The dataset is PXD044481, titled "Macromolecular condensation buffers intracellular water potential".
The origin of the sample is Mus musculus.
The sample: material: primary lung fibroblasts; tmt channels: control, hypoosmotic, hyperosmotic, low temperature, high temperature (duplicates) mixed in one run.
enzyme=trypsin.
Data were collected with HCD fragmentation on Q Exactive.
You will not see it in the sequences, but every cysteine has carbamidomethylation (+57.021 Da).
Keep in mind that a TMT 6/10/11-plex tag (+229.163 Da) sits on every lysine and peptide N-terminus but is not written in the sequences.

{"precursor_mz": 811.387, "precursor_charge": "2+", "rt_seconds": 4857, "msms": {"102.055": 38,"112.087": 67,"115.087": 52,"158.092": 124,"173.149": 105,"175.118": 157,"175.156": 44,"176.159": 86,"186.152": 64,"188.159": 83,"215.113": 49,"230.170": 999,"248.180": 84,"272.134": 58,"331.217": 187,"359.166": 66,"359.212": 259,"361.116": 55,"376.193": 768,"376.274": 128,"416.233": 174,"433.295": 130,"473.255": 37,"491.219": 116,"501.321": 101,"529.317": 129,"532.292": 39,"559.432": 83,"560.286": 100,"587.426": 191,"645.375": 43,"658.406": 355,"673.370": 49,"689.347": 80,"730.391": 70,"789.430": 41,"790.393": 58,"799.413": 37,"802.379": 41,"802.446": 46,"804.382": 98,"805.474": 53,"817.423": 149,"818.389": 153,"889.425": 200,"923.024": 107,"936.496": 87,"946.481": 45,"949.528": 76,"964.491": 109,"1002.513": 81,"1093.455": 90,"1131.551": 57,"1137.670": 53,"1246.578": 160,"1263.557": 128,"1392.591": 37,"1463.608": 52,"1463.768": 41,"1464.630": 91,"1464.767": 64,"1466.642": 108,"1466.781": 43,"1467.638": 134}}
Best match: EGICEALEDSGGR (high)
Modified residues: only the fixed ones
Chemical formula: C62[13C]4H109N18[15N]O26S
Theoretical neutral mass: 1620.7616 Da
Bonds covered: 10 of 12
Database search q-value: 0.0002
Residues whose order the peaks leave open: S10-G12
Explained peaks:
whole tag: 230.170
y4: 376.193
b1: 359.212
b6: 889.425
a1: 331.217
b2: 416.233
b9: 1246.578
y1: 175.118
b5: 818.389
b3: 529.317
y12: 1263.557
y1-NH3: 158.092
y5: 491.219
a3: 501.321
y8: 804.382
y10: 1093.455
b7: 1002.513
b4: 689.347
imm(R-NH3): 112.087
y4-NH3: 359.166
a5: 790.393
y3-NH3: 272.134
b8: 1131.551
int. CEA: 361.116
y2-NH3: 215.113
precursor-H2O^2: 802.379
imm(E): 102.055
Further peaks fit a co-eluting peptide: EGGSLGSFPQGK/2 at m/z 811.45, with y1 376.274, y2 433.295, b3 473.255, b4 560.286, y4 658.406, b5 673.370, b6 730.391, y5 805.474, b7 817.423, y7 949.528, b8 964.491